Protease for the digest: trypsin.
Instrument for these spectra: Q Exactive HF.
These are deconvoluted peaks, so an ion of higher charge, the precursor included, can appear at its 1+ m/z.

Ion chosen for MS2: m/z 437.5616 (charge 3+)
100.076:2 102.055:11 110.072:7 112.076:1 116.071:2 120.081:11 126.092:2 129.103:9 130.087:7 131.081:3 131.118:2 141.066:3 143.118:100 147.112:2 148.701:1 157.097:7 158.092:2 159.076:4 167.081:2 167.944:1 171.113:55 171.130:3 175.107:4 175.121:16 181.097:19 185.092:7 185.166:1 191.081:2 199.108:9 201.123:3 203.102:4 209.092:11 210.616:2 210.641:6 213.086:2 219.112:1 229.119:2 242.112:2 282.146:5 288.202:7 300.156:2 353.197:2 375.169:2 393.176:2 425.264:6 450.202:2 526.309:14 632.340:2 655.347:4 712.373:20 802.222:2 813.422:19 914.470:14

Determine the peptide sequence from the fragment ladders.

Taking the precursor at m/z 437.5616 with its charge of 3+, we get a neutral mass of 1309.663 Da.

y ladder as read from the C-terminus, with water plus a proton (19.018) as the base:
y1 175.121: +156.103 = R
y2 288.202: +113.081 = L/I
y3 425.264: +137.062 = H
y4 526.309: +101.045 = T
y5 655.347: +129.038 = E
y6 712.373: +57.026 = G
y7 813.422: +101.049 = T
y8 914.470: +101.048 = T
Delta mass, final y ion to intact peptide (MH+): 396.20 = a gap of unknown composition

Take a proton (1.007) as the start and read the b series from the N-terminus:
b2 171.113: +170.106 = a mass that would fit A + V, or G + L/I
b3 300.156: +129.043 = E

From b 300.156, y 914.470 and the neutral mass: 97.05 = P

So far the sequence reads <170.106>EPTTGETHLR, with masses in place of the unread parts. L = Leu or Ile.

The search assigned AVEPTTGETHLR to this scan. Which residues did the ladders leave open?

AV accounts for the 170.106 gap (calc. 170.106).
Its calculated mass is 1309.663 Da, and the precursor gives 1309.663.

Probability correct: 99%
What each peak is:
ion	m/z
imm(E)	102.06
imm(H)	110.07
int TG-28	131.08
int TG-18	141.07
a_2	143.12
y_1-17	158.09
int TG	159.08
b_2	171.11
int TT-28	175.11
y_1	175.12
int PT-18	181.10
int TT-18	185.09
int PT	199.11
int VE-28	201.12
int TT	203.10
int VE	229.12
b_3-18	282.15
y_2	288.20
b_3	300.16
y_3	425.26
y_4	526.31
y_5	655.35
y_6	712.37
y_7	813.42
y_8	914.47